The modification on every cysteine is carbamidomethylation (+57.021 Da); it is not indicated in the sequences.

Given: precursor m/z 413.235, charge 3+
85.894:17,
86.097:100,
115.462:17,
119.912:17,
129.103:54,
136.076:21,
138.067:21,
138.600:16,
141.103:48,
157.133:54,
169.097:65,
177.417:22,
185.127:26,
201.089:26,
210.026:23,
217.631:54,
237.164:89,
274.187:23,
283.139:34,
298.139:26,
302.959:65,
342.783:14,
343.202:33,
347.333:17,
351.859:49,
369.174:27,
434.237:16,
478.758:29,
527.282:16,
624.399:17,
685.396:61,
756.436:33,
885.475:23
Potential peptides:
1) IAPAEAPDAKVR | 99%
Backbone bonds with an ion: 7 of 11; From protein: Insulin-like growth factor 2 mRNA-binding protein 3 (IGF2BP3, O00425); Location: 441-452; Organism: Homo sapiens; Precursor neutral mass: 1236.683 Da
Peaks accounted for:
85.894:17 ?,
86.097:100 immonium L/I,
115.462:17 ?,
119.912:17 ?,
129.103:54 ?,
136.076:21 ?,
138.067:21 ?,
138.600:16 ?,
141.103:48 internal AP-CO,
157.133:54 a(2),
169.097:65 internal AP,
177.417:22 ?,
185.127:26 b(2),
201.089:26 ?,
210.026:23 ?,
217.631:54 ?,
237.164:89 y(4)^2+,
274.187:23 y(2),
283.139:34 ?,
298.139:26 internal PAE,
302.959:65 ?,
342.783:14 ?,
343.202:33 y(6)^2+,
347.333:17 ?,
351.859:49 y(10)^3+,
369.174:27 internal APAE,
434.237:16 y(8)-H2O^2+,
478.758:29 y(9)^2+,
527.282:16 y(10)^2+,
624.399:17 ?,
685.396:61 y(6),
756.436:33 y(7),
885.475:23 y(8)

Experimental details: This sample is of Homo sapiens origin. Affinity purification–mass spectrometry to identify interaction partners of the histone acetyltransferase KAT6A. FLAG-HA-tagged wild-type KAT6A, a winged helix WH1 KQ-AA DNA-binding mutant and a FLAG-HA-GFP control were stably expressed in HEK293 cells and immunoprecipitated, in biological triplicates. Experimental condition: strain: HEK293; material: cells; extract: FLAG immunoprecipitation. The protein sample was treated with trypsin for digestion. Mass spectrometer Q Exactive HF, fragmentation HCD.